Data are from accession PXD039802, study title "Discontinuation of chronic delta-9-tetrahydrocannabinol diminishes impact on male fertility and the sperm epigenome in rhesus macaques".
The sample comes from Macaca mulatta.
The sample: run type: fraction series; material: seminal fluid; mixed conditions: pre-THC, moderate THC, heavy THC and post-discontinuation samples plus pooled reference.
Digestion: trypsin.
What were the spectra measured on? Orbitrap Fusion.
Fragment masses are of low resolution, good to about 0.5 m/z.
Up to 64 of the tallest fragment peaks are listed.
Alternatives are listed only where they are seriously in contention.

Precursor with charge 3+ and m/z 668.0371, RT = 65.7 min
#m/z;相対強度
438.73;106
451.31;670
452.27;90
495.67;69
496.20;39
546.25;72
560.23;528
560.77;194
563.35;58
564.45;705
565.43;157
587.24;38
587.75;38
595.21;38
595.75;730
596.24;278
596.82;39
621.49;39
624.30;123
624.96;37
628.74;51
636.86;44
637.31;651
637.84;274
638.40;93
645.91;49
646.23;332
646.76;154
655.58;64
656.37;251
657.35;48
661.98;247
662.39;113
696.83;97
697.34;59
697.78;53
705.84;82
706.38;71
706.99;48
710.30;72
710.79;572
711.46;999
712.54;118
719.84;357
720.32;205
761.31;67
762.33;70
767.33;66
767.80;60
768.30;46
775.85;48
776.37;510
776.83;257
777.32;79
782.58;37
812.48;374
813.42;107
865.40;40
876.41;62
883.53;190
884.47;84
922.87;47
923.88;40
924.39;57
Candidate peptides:
#1 (+304.21)-TAFHDNEATFLK(+304.21): confident, 99%
Modified residues: a TMTpro tag on the N-terminus and a TMTpro tag on K12 | Intensity explained: 69% | Cleavages seen: 8 of 11 | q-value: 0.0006 | Measured neutral mass: 2001.089 Da | Termini: one end was not made by the enzyme
Matched peaks:
ion	m/z
b5++	438.73
y1	451.31
y1 M+1	452.27
b7++	560.23
y2	564.45
y2 M+1	565.43
b8++	595.75
y8++	621.49
b3	624.30
b9-H2O++	637.31
b9++	646.23
precursor-H2O+++	661.98
b10-H2O++	710.79
y3	711.46
y3 M+1	712.54
b10++	719.84
b4	761.31
b11++	776.37
y4	812.48
y4 M+1	813.42
b5	876.41
y5	883.53
y5 M+1	884.47